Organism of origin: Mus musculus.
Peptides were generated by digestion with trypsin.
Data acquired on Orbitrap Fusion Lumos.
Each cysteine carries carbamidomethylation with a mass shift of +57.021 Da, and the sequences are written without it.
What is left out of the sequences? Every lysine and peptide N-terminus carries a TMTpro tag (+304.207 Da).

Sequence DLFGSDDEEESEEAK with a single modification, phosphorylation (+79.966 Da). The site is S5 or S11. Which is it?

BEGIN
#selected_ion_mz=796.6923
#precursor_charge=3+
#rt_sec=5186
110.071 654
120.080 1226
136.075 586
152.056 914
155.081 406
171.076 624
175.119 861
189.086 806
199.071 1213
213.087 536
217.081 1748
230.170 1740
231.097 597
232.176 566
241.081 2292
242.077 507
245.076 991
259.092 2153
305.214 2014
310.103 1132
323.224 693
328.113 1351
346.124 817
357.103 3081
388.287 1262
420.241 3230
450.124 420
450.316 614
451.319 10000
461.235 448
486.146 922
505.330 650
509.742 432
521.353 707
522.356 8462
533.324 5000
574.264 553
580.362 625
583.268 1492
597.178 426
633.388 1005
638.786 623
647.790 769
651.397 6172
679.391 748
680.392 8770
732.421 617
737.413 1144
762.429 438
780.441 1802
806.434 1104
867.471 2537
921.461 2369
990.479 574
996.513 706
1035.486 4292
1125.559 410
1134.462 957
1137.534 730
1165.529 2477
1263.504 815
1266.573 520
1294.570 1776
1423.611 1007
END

With the modification on S5 there is a fit to y(5) at 867.471, b(7) at 1134.462 and b(8) at 1263.504; with it on S11 there is not. So it is S5: DLFGS(ph)DDEEESEEAK.

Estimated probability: 99%
Interpreted peaks: 120.080 = Imm-F | 189.086 = int. ES-CO | 199.071 = int. ES-H2O | 217.081 = int. ES | 231.097 = int. EE-CO | 241.081 = int. EE-H2O | 245.076 = int. DE | 259.092 = int. EE | 305.214 = whole tag | 328.113 = int. EES-H2O | 346.124 = int. EES | 420.241 = b(1) | 451.319 = y(1) | 505.330 = a(2) | 522.356 = y(2) | 533.324 = b(2) | 633.388 = y(3)-H2O | 651.397 = y(3) | 680.392 = b(3) | 737.413 = b(4) | 762.429 = y(4)-H2O | 780.441 = y(4) | 806.434 = b(5)-H3PO4 | 867.471 = y(5) | 921.461 = b(6)-H3PO4 | 996.513 = y(6) | 1125.559 = y(7) | 1134.462 = b(7) | 1165.529 = b(8)-H3PO4 | 1263.504 = b(8) | 1294.570 = b(9)-H3PO4 | 1423.611 = b(10)-H3PO4